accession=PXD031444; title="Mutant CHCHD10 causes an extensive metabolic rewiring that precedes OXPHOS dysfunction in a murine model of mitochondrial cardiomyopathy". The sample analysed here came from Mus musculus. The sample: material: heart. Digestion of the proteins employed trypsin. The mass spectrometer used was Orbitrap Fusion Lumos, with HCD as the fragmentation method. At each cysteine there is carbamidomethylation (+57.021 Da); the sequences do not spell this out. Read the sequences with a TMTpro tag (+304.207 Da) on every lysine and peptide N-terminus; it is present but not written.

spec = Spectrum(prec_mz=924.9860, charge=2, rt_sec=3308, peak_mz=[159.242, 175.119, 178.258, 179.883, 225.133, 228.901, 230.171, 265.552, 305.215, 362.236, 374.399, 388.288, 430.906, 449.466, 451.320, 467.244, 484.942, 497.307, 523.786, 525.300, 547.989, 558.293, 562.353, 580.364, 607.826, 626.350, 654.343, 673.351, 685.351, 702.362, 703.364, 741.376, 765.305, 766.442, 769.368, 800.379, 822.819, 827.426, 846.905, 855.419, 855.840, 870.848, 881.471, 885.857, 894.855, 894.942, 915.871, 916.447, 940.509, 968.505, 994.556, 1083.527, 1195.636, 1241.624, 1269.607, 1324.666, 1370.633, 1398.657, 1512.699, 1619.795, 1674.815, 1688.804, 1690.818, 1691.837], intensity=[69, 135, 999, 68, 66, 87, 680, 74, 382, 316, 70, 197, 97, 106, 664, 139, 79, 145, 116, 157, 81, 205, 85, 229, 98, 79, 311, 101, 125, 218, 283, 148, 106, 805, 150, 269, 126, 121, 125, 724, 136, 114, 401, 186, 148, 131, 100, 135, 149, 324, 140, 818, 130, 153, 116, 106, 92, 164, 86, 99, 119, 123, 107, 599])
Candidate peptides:
* GYESNIDWEK (0.99)
Modifications: only the fixed ones
Chemical formula: C71[13C]14H127N15[15N]4O26
Share of listed intensity explained: 48%
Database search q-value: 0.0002
Protein's organism: Mus musculus
Precursor neutral mass: 1847.957 Da
Matched peaks:
  451.32 y1
  580.36 y2
  766.44 y3
  881.47 y4
  994.56 y5
  1195.64 y7
  1324.67 y8
  362.24 b1
  525.30 b2
  654.34 b3
  741.38 b4
  855.42 b5
  968.51 b6
  1083.53 b7
  1269.61 b8
  1398.66 b9
  562.35 y2-H2O
  497.31 a2
  626.35 a3
  827.43 a5
  940.51 a6
  305.22 intact tag